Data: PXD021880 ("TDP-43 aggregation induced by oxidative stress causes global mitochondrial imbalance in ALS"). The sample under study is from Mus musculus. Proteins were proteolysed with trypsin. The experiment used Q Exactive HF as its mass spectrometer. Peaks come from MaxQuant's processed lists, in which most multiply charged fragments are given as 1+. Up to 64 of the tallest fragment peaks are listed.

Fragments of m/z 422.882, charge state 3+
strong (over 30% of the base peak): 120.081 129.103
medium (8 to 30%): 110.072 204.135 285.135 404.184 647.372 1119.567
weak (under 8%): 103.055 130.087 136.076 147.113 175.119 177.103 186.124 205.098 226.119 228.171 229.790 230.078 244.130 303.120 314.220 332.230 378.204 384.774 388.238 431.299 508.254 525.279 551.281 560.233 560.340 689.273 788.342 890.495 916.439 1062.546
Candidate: FGGDDKSEVKGK
Assignment confidence: 0.99
Modified residues: none | Chemical formula: C54H87N15O20 | Protein: Synaptotagmin-4 (Syt4, P40749) | Protein positions: 73-84 | Neutral mass: 1265.624 Da
Fragment ions:
y1 +K 147.113
y2 +G 204.135
y3 +K 332.230
y4 +V 431.299
y5 +E 560.340
y6 +S 647.372
y7 2+ +K 388.238
y8 +D 890.495
y10 +GD 1062.546
y11 +G 1119.567
b2 +FG 205.098
y1-H2O 129.103
y1-NH3 130.087
y2-H2O 186.124
y3-H2O 314.220
y11-H2O 2+ 551.281
a2 177.103
int VK 228.171
int GGD 230.078
int DK 244.130
imm F 120.081